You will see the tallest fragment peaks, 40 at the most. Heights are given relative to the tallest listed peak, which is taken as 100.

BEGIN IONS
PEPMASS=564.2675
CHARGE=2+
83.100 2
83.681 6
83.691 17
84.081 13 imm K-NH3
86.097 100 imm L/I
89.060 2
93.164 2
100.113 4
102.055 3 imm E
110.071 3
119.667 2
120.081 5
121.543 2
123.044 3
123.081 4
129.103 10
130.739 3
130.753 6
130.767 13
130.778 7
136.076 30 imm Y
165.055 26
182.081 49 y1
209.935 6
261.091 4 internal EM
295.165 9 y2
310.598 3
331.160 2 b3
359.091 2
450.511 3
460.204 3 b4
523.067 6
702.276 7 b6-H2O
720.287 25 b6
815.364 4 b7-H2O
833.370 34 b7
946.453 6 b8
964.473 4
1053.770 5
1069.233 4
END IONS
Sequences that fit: {"KSDEMELLY": "very high, 99%"}
Modifications: none | Mass error: -1.0 ppm | Explained intensity: 65% | Bond coverage: 5 of 8 | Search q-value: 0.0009 | Source protein: Bromodomain-containing protein 9 (BRD9, Q9H8M2) | Residues: 402-410 | Protein's organism: Homo sapiens

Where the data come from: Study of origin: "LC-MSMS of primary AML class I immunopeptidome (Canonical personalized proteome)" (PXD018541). The sample analysed here came from Homo sapiens. Sample conditions: material: leukemic blasts; clinical group: acute myeloid leukemia; extract: MHC class I peptides. Digestion: none; peptides measured without protease treatment. Run on Q Exactive HF.